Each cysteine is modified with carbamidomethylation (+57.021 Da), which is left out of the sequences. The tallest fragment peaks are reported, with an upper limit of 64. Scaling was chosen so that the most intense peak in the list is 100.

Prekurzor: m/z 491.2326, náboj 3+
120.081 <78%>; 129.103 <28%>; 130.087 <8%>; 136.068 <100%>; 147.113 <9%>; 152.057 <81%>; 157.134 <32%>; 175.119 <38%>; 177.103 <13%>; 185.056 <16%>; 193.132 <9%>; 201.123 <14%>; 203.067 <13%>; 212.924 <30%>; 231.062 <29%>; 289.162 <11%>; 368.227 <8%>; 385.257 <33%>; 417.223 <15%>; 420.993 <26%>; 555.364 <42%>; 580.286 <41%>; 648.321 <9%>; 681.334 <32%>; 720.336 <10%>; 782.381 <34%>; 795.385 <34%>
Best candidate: DDAAGFLTTYQNR (high, 99%)
Modified residues: none
Intensity explained: 37%
Bonds covered: 7 of 12
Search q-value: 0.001
From protein: Pyruvate, phosphate dikinase (ppdK, Q57EM2)
Position in protein: 793-805
Protein's organism: Brucella abortus
Observed mass: 1470.676 Da
Fragment annotation: {"175.119": "y1", "289.162": "y2", "417.223": "y3", "580.286": "y4", "681.334": "y5", "782.381": "y6", "231.062": "b2", "203.067": "a2", "120.081": "immonium F"}

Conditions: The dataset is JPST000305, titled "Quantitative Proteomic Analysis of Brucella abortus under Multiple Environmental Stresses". Source organism: Brucella abortus. Sample details: strain: 104-M; material: cells. Digestion: trypsin. Instrument used: Q Exactive.